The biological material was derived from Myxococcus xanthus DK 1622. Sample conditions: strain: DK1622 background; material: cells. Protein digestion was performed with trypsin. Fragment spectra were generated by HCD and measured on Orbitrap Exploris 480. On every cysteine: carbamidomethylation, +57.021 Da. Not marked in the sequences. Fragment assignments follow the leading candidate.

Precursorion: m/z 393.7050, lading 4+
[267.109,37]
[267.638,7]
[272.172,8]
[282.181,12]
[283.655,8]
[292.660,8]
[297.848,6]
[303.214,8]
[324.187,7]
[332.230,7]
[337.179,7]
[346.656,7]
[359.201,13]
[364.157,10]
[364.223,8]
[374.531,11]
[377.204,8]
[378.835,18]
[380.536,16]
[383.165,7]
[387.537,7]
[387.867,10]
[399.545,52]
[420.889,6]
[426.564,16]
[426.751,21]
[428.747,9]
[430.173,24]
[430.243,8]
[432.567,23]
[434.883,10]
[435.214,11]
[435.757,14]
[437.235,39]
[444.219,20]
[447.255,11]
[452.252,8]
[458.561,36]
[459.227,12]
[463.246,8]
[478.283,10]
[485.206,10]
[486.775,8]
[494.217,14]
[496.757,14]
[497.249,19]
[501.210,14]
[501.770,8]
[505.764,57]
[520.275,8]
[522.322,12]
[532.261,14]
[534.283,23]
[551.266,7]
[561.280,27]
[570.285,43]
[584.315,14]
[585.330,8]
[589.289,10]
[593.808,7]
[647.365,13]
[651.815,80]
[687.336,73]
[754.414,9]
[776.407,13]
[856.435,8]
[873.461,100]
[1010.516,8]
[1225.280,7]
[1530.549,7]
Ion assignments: 873.461 is y7, 651.815 is y10^2+, 687.336 is y11^2+, 505.764 is y8^2+, 570.285 is y9^2+, 437.235 is y7^2+, 267.109 is internal EH, 458.561 is y11^3+, 561.280 is y9-18^2+, 430.173 is internal YEH, 534.283 is y4, 497.249 is y8-17^2+, 496.757 is y8-18^2+, 501.210 is internal AYEH, 776.407 is y6, 647.365 is y5, 435.214 is y10^3+ isotope, 434.883 is y10^3+, 856.435 is y7-17, 303.214 is y2, 463.246 is y3, 1010.516 is y8, 324.187 is y5^2+
Putative peptide: VVAYEHPELACKR
Match probability: 99%
Formula: C69H110N20O20S
Monoisotopic mass: 1570.7926 Da
Share of listed intensity explained: 56%
Bond coverage: 10 of 12
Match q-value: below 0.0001
Protein match: Polyketide synthase type I (MXAN_4300, Q1D4E8)
Observed mass: 1570.791 Da
Stretches of unproven order: K12-R13